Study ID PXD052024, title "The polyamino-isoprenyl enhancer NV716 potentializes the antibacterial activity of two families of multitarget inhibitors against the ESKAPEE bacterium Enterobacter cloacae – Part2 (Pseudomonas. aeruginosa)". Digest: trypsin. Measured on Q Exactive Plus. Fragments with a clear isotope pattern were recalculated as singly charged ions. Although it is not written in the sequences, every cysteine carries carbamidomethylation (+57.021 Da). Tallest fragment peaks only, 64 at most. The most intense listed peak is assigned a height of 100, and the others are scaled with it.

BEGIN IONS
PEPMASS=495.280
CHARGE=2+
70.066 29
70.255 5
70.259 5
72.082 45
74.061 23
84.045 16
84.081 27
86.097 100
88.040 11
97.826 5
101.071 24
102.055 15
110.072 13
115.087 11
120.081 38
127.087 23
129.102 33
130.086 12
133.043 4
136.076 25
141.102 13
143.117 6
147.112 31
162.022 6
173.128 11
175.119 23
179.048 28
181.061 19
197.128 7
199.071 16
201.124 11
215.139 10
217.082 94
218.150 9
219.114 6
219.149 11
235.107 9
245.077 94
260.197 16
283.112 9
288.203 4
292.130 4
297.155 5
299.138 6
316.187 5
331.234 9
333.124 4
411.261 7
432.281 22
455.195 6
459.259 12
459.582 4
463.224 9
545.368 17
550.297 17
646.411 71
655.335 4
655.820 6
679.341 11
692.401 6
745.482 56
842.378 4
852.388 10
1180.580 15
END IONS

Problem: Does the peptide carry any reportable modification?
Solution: Modifications to report: none.

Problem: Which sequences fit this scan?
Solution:
  DEVTLTLAK [0.99]

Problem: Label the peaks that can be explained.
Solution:
  147.112 y1
  218.150 y2
  331.234 y3
  432.281 y4
  545.368 y5
  646.411 y6
  745.482 y7
  245.077 b2
  129.102 y1-H2O
  130.086 y1-NH3
  201.124 y2-NH3
  88.040 a1
  217.082 a2
  197.128 internal TL-H2O
  215.139 internal TL
  316.187 internal TLT
  72.082 imm. V
  74.061 imm. T
  84.045 imm. E-H2O
  84.081 imm. K-NH3
  86.097 imm. L/I
  102.055 imm. E